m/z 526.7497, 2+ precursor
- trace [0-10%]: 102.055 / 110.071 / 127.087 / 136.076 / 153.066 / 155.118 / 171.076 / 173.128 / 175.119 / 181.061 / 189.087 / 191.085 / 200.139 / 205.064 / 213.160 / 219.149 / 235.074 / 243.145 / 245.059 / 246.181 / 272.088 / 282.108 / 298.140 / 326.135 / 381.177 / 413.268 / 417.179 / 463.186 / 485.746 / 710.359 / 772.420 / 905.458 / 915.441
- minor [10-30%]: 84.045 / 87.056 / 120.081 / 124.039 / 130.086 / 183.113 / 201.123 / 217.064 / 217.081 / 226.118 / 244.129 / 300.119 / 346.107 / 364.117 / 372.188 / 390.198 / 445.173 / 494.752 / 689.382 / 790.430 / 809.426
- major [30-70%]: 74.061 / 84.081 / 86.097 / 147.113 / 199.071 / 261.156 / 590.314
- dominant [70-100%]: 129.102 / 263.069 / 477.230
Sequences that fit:
#1 M[Oxidation]DTVISENK [99%]
Calculated monoisotopic mass: 1051.4856 Da
Mass error: -0.7 ppm
Explained intensity: 78%
Bond coverage: 8 of 8
Organism: Acetivibrio thermocellus
Order not fixed by the main ion series: none
Marked peaks: 147.113 is y1+; 261.156 is y2+; 390.198 is y3+; 477.230 is y4+; 590.314 is y5+; 689.382 is y6+; 790.430 is y7+; 905.458 is y8+; 263.069 is b2+; 364.117 is b3+; 463.186 is b4+; 129.102 is y1-H2O+; 130.086 is y1-NH3+; 243.145 is y2-H2O+; 244.129 is y2-NH3+; 372.188 is y3-H2O+; 772.420 is y7-H2O+; 199.071 is b2-CH4SO+; 245.059 is b2-H2O+; 300.119 is b3-CH4SO+; 346.107 is b3-H2O+; 445.173 is b4-H2O+; 235.074 is a2+; 494.752 is parent-CH4SO++; 173.128 is int(TV-CO); 183.113 is int(TV-H2O); 189.087 is int(DT-CO); 201.123 is int(TV); 213.160 is int(VI); 217.081 is int(DT); 74.061 is imm T; 84.045 is imm E-H2O; 84.081 is imm K-NH3; 86.097 is imm L/I; 87.056 is imm N; 102.055 is imm E

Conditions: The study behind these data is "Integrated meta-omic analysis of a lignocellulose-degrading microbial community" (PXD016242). Conditions of this sample: organism: SEM1b microbial consortium (Ruminiclostridium thermocellum, Coprothermobacter proteolyticus, Methanothermobacter thermautotrophicus and others); material: cells from culture; medium: spruce cellulose medium; time: 23 h. Protease for the digest: trypsin. Fragmentation by HCD; spectra measured on Q Exactive.